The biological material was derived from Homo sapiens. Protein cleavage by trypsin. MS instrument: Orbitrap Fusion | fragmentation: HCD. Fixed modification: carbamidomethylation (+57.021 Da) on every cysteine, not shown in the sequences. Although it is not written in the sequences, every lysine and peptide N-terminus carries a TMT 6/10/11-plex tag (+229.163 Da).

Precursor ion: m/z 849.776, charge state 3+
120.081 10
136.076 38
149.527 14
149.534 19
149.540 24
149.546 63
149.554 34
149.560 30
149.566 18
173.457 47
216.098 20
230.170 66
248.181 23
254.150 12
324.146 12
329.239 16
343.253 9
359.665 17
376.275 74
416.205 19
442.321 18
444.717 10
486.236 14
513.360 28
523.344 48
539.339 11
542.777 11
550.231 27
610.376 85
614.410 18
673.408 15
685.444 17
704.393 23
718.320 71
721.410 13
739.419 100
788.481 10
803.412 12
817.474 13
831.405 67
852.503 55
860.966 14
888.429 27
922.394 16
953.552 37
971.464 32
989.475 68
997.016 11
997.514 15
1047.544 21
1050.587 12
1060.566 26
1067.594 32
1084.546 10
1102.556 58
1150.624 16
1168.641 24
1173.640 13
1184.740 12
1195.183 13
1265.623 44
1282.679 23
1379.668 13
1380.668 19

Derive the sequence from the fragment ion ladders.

A precursor at m/z 849.776 with charge 3+ means a neutral mass of 2546.306 Da.

Start at 19.018 (water plus a proton) and follow the y series from the C-terminus:
y1 376.275: +357.257 = K(+229.16)
y2 523.344: +147.069 = F
y3 610.376: +87.032 = S
y4 739.419: +129.043 = E
y5 852.503: +113.084 = L/I
y6 953.552: +101.049 = T
y7 1067.594: +114.042 = N
y8 1168.641: +101.047 = T
y9 1282.679: +114.038 = N
From the last y ion up to MH+: 1264.63 = a gap that this step does not resolve

b series, reading in from the N-terminus, initial value a proton (1.007):
b2 550.231: +549.224 = a mass that would fit C(+57.02) + C(+57.02), after taking off the terminal +229.16
b4 718.320: +168.089 = tentatively A + P, order unknown
b5 831.405: +113.085 = L/I
b6 888.429: +57.024 = G
b7 989.475: +101.046 = T
b8 1102.556: +113.081 = L/I
b9 1265.623: +163.067 = Y
b10 1379.668: +114.045 = N

Sequence with mass gaps: [gap 549.224][gap 168.089]LGTLYNTNTLESFK. Mass does not tell L from I, so L stands for either.

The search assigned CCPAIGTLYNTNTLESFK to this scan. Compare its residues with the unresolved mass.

- [TMT6plex]-C[Carbamidomethyl]C[Carbamidomethyl]: calculated 549.224, observed 549.224
- PA: calculated 168.090, observed 168.089
Calculated mass 2546.291 Da; observed 2546.306 Da.

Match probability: 0.99
Identified fragments: {"immonium F": 120.081, "immonium Y": 136.076, "internal NT": 216.098, "whole tag": 230.170, "y_1": 376.275, "y_2": 523.344, "b_2": 550.231, "y_3": 610.376, "b_4": 718.320, "y_4-18": 721.410, "y_4": 739.419, "a_5": 803.412, "b_5": 831.405, "y_5": 852.503, "b_6": 888.429, "y_6": 953.552, "b_7-18": 971.464, "b_7": 989.475, "y_7": 1067.594, "b_8-18": 1084.546, "b_8": 1102.556, "y_8-18": 1150.624, "y_8": 1168.641, "b_9": 1265.623, "y_9": 1282.679, "b_10": 1379.668, "b_10 13C": 1380.668}